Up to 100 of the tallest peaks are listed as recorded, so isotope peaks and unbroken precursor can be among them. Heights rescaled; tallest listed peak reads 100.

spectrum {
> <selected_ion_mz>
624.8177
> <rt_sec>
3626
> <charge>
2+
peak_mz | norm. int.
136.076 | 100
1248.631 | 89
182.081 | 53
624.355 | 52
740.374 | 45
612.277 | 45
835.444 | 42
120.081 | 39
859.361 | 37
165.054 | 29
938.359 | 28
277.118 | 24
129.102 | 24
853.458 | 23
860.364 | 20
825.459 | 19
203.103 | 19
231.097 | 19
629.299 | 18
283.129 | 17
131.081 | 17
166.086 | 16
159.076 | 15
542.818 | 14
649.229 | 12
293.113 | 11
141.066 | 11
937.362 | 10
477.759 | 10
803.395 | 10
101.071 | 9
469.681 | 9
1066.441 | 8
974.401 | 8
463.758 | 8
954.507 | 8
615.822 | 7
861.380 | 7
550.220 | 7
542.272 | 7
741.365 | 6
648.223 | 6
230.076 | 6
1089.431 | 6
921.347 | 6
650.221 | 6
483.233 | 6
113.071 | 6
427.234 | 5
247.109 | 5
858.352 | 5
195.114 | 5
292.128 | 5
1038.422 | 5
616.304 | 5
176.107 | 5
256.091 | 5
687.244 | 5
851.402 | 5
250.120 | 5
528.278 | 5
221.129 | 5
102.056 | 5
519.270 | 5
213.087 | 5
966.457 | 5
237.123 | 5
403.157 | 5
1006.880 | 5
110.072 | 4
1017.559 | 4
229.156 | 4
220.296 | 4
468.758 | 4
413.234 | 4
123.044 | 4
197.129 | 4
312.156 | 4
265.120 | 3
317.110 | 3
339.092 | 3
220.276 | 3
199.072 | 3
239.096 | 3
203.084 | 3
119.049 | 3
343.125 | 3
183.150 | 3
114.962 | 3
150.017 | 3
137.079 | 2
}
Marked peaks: 166.086 = y1; 483.233 = b3; 612.277 = b4; 740.374 = b5; 853.458 = b6; 427.234 = b6++; 954.507 = b7; 477.759 = b7++; 542.272 = b8++; 277.118 = y2-H2O; 835.444 = b6-H2O; 468.758 = b7-H2O++; 825.459 = a6; 615.822 = p-H2O++; 616.304 = p-NH3++; 1248.631 = p; 102.056 = imm. E; 120.081 = imm. F; 136.076 = imm. Y; 137.079 = imm. Y isotope
Candidate: RYYEKLTEF 0.99
Mods: none
Molecular formula: C59H85N13O17
Bond coverage: 6 of 8
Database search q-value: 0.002
Taxon: Homo sapiens
Precursor neutral mass: 1247.621 Da

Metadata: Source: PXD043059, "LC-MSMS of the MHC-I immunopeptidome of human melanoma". The sample originates from Homo sapiens. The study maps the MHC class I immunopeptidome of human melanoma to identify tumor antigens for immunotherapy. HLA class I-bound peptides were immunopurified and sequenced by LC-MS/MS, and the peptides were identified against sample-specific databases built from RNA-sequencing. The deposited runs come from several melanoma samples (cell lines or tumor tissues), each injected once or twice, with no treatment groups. Was there a digestion step? No, the peptides were measured without protease treatment. Measurements were performed with orbitrap as the instrument.